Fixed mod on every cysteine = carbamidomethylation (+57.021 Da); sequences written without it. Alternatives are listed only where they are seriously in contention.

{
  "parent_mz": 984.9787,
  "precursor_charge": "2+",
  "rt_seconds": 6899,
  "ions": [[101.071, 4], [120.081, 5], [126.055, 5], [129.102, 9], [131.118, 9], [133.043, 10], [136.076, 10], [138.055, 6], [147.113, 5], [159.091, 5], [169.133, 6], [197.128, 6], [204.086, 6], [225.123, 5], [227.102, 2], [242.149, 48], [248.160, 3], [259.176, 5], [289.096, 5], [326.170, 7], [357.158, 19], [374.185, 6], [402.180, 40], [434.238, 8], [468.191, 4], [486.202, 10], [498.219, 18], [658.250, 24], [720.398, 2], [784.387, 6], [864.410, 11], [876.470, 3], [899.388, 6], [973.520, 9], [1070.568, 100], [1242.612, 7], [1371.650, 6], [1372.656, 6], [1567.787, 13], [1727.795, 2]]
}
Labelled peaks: 147.113 (y1 +K); 248.160 (y2 +T); 434.238 (y3 +W); 876.470 (y7); 973.520 (y8 +P); 1070.568 (y9 +P); 1242.612 (y11 +GD); 1371.650 (y12 +E); 1567.787 (y14 +PV); 784.387 (y14^2); 1727.795 (y15 +C); 864.410 (y15^2); 242.149 (b2 +LQ); 402.180 (b3 +C); 899.388 (b8); 129.102 (y1-18); 225.123 (b2-17); 374.185 (a3); 169.133 (internal PV-28); 197.128 (internal PV); 289.096 (internal QC); 326.170 (internal PVE); 357.158 (internal CPV); 486.202 (internal CPVE); 498.219 (internal PVEGD); 101.071 (imm. Q); 133.043 (imm. C(cam)); 159.091 (imm. W); 1372.656 (y12 13C)
Rank 1: LQCPVEGDPPPLTMWTK (0.99)
Elemental formula: C88H137N21O26S2
Monoisotopic mass: 1967.9485 Da
Intensity explained: 83%
Bonds covered: 10 of 16
Protein match: Fibroblast growth factor receptor-like 1 (FGFRL1, Q8N441)
Position in protein: 49-65

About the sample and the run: The analysed material came from Homo sapiens. Recorded for this sample: method: strong cation exchange fractionation; extract: strong cation exchange peptide fraction; fraction: SCX fraction 4. Enzyme: trypsin. These are HCD spectra.